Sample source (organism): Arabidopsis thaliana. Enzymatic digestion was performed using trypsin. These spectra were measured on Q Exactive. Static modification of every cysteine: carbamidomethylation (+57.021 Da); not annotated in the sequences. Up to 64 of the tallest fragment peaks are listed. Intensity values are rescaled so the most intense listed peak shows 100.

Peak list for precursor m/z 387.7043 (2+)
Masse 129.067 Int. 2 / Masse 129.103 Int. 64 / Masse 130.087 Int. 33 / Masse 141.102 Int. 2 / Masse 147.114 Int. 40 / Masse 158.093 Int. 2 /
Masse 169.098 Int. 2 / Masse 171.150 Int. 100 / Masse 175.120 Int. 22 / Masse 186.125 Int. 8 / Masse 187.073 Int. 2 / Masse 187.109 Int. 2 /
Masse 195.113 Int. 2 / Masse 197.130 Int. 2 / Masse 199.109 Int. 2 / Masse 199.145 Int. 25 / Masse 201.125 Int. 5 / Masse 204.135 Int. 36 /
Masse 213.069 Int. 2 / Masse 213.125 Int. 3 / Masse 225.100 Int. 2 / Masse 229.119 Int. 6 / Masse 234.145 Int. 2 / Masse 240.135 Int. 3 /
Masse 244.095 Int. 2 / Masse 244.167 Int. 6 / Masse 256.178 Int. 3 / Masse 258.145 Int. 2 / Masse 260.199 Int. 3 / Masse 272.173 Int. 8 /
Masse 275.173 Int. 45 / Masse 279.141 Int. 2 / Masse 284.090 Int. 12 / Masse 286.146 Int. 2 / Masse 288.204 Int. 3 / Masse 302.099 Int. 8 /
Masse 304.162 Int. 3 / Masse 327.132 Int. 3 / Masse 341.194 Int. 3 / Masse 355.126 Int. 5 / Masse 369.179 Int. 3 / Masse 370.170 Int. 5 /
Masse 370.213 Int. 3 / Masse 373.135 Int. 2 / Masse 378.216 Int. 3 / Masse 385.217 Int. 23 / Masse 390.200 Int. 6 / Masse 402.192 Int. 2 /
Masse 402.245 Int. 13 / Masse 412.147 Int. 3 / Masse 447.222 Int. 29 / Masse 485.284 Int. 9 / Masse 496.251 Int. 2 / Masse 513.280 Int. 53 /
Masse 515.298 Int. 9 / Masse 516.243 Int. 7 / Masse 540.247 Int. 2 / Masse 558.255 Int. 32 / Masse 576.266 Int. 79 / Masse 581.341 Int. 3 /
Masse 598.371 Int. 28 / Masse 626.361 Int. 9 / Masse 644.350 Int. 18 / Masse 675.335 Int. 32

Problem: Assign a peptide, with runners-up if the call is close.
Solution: VVEGDAGK
Probability correct: 0.99

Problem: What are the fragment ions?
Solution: a2+ at 171.150, y6+ at 576.266, y1-H2O+ at 129.103, y3+ at 275.173, y1+ at 147.114, y2+ at 204.135, y1-NH3+ at 130.087, y6-H2O+ at 558.255, y7+ at 675.335, y5+ at 447.222, b2+ at 199.145, int. EGD-H2O at 284.090, y2-H2O+ at 186.125, int. EGD at 302.099, y4+ at 390.200, int. VE at 229.119, int. VE-CO at 201.125, int. EGDA at 373.135, int. GDA at 244.095, int. AG at 129.067, y3-NH3+ at 258.145, int. EG at 187.073, y2-NH3+ at 187.109

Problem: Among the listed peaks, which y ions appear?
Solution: y1, y2, y3, y4, y5, y6 and y7.